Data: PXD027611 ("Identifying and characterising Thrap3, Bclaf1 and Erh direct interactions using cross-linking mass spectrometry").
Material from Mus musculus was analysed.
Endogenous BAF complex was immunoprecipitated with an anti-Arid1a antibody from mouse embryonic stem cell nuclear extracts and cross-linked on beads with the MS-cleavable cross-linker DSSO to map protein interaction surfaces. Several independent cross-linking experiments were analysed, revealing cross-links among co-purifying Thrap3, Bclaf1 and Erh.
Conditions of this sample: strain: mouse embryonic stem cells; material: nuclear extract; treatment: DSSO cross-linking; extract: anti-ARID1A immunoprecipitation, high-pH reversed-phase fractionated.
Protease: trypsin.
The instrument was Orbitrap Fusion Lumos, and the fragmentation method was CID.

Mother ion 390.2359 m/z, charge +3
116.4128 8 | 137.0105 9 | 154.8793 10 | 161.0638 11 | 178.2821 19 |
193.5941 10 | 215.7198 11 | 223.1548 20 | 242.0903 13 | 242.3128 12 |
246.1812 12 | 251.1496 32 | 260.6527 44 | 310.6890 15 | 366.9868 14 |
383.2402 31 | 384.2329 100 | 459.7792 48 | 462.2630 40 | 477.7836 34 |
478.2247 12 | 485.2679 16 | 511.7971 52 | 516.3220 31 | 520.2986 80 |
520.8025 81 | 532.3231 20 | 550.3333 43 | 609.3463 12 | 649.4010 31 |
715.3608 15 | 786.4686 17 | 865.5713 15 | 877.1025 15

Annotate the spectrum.
y2+ 246.1812; y3+ 383.2402; y4+ 520.2986; y4++ 260.6527; y8++ 459.7792; y9++ 516.3220; b2+ 251.1496; b5+ 550.3333; b6+ 649.4010; b7+ 786.4686; b8++ 462.2630; b9++ 511.7971; b5-H2O+ 532.3231; a2+ 223.1548; precursor-H2O+++ 384.2329

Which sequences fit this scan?
HIVSLVHHVK (confidence 99%)